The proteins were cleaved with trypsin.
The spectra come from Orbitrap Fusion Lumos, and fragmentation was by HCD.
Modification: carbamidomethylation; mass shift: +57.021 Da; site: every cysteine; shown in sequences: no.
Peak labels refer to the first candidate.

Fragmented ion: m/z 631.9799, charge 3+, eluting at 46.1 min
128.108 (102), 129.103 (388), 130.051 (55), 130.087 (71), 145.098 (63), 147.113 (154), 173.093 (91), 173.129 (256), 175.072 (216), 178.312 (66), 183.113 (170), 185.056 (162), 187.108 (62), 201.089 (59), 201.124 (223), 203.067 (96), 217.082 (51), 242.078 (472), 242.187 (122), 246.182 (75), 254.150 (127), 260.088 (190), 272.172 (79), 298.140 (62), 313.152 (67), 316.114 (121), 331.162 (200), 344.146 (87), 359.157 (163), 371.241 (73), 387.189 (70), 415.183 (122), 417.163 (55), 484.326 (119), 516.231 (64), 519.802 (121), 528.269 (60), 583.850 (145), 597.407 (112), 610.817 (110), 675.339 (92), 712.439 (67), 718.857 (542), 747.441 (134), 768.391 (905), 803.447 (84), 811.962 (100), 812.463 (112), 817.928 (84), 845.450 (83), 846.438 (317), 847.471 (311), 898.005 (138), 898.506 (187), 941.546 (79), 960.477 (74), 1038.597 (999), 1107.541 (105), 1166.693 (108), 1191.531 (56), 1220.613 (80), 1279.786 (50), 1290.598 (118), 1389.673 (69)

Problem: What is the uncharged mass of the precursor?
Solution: 1892.918 Da = 3 × (m/z − 1.00728).

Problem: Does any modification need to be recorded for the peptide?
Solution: Nope.

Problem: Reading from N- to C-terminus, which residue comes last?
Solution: Residue: lysine (K).

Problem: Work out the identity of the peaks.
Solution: 129.103 [y1-18] | 130.087 [y1-17] | 147.113 [y1] | 175.072 [a2] | 185.056 [b2-18] | 203.067 [b2] | 242.078 [b3-18] | 246.182 [y2] | 260.088 [b3] | 331.162 [a4] | 359.157 [b4] | 610.817 [y10^2] | 675.339 [y11^2] | 718.857 [y12^2] | 768.391 [y13^2] | 817.928 [y14^2] | 845.450 [y7] | 846.438 [y15^2] | 960.477 [y8] | 1107.541 [y9]

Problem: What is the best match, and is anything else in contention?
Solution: DSGVVSELFDERNEAVK
Confidence: 0.99

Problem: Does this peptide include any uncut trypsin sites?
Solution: 1 skipped, after R12.

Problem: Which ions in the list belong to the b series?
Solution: b2, b3 and b4.

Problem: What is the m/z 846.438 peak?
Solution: m/z 846.438 = y15^2; the last 15 residues (GVVSELFDERNEAVK), charge 2+.